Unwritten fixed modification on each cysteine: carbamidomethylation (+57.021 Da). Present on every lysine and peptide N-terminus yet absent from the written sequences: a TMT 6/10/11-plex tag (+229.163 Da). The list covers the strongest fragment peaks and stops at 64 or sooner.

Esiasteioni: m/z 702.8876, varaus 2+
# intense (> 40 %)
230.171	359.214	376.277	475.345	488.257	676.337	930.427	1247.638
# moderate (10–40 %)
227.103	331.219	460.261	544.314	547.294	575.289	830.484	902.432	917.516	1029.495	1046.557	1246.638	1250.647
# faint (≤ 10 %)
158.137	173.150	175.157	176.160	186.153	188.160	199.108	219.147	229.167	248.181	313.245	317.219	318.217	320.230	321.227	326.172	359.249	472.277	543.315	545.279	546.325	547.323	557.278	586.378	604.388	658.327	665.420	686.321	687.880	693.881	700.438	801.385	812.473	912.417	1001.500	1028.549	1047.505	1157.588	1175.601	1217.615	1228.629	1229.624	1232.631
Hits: {"EESEPEVK": "secure"}
Modified residues: only the fixed ones; Calculated monoisotopic mass: 1403.7550 Da; Precursor mass error: +4.0 ppm; Backbone bonds with an ion: 6 of 7; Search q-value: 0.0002; Source protein: Microtubule-associated protein 1A (Map1a, Q9QYR6); Protein positions: 642-649; Order not fixed by the main ion series: E4-P5
Assigned peaks:
230.171  whole tag
376.277  y1
488.257  b2
475.345  y2
930.427  b6
359.214  b1
575.289  b3
331.219  a1
460.261  a2
1029.495  b7
917.516  y6
1046.557  y7
902.432  a6
547.294  a3
227.103  internal EP
830.484  y5
1001.500  a7
693.881  prec-H2O 2+
686.321  b4-H2O
801.385  b5
604.388  y3
326.172  internal PEV
812.473  y5-H2O
557.278  b3-H2O
1028.549  y7-H2O
199.108  internal EP-CO
912.417  b6-H2O
359.249  y1-NH3
586.378  y3-H2O

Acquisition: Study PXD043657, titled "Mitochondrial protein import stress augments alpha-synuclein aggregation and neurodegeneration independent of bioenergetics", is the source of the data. The sample was prepared from Mus musculus. Conditions of this sample: material: spinal cord, Triton X-100 insoluble fraction; extract: 0.5% Triton X-100 insoluble fraction. Peptides were generated by digestion with trypsin. Instrument | Orbitrap Fusion Lumos.